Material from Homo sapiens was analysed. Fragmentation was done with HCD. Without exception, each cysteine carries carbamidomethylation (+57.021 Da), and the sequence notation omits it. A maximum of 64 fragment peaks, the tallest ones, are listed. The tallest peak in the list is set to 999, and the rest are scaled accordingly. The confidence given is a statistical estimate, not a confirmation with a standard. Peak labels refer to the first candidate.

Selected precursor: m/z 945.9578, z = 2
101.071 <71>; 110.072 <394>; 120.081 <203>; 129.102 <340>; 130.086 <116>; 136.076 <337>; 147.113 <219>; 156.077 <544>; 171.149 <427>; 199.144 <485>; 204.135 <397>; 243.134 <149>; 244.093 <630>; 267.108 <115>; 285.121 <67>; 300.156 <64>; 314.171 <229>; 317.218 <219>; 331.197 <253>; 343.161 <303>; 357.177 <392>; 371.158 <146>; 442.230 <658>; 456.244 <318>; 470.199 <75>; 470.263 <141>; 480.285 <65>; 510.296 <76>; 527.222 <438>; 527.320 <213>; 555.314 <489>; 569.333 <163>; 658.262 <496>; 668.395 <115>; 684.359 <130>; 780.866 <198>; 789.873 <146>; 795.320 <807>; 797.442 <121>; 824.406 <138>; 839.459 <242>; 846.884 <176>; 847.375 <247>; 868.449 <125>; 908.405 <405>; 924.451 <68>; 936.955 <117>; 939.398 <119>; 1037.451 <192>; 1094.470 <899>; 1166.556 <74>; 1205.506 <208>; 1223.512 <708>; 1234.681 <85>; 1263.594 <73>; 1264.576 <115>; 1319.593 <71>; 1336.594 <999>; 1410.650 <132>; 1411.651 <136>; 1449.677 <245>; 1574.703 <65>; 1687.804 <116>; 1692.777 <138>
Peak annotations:
156.077	y1+
285.121	y2+
470.199	y4+
527.222	y5+
658.262	y6+
795.320	y7+
908.405	y8+
1037.451	y9+
1094.470	y10+
1223.512	y11+
1336.594	y12+
1449.677	y13+
1692.777	y15+
846.884	y15++
199.144	b2+
314.171	b3+
442.230	b4+
555.314	b5+
668.395	b6+
797.442	b7+
267.108	y2-H2O+
1205.506	y11-H2O+
780.866	y14-NH3++
171.149	a2+
527.320	a5+
936.955	parent-H2O++
243.134	int(LE)
244.093	int(DQ)
300.156	int(LEG)
343.161	int(VDQ)
357.177	int(DQI)
456.244	int(VDQI)
470.263	int(DQIL)
101.071	immonium Q
110.072	immonium H
Candidates, best first:
1. VVDQILEGEIHMGGQEH	99%
Mods: none
Calculated monoisotopic mass: 1889.8942 Da
Intensity explained: 72%
Cleavages seen: 14 of 16
Taxon: Homo sapiens
Residues the ladder does not order: G14-Q15